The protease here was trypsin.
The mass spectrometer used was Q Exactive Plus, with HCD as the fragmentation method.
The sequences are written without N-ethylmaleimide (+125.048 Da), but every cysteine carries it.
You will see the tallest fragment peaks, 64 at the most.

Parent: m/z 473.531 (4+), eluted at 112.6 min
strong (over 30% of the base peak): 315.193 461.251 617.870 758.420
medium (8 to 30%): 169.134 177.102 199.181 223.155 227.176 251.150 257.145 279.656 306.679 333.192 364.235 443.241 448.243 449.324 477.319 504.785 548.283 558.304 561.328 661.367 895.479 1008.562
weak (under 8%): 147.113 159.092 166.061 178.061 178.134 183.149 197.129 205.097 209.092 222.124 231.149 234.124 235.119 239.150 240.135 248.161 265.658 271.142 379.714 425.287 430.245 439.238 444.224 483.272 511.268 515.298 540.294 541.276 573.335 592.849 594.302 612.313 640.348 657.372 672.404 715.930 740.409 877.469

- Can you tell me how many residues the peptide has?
  Its length is 17 residues.

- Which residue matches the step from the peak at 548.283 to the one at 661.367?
  The distance between the peaks is 113.084, which fits the residue mass of leucine or isoleucine (L/I), 113.084.

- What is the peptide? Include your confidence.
  GFKQPVLLLHPLGGWTK
Conf.: very high

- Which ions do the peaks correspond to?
  y1 (147.113); y2 (248.161); y5 (548.283); y6 (661.367); y7 (758.420); y7++ (379.714); y8 (895.479); y8++ (448.243); y9 (1008.562); y9++ (504.785); y10++ (561.328); y11++ (617.870); y13++ (715.930); b2 (205.097); b3 (333.192); b4 (461.251); b5 (558.304); b5++ (279.656); b6 (657.372); y7-H2O (740.409); y8-H2O (877.469); y8-H2O++ (439.238); b4-H2O (443.241); b4-NH3 (444.224); b4-H2O++ (222.124); b5-H2O (540.294); b5-NH3 (541.276); b5-NH3++ (271.142); b6-NH3 (640.348); a2 (177.102); PV-CO internal (169.134); PV internal (197.129); LL-CO internal (199.181); LH-CO internal (223.155); LL internal (227.176); HP internal (235.119); LH internal (251.150); LLH internal (364.235); LLLH internal (477.319); PLGGW internal (511.268); PLGGWT internal (612.313); immonium W (159.092)

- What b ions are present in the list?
  b2, b3, b4, b5 and b6.

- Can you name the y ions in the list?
  y1, y2, y5, y6, y7, y8, y9, y10, y11 and y13.

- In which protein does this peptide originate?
  RE15281p (Papss-RD, C9QP52), residues 527 to 543 (shared; other genes: 1).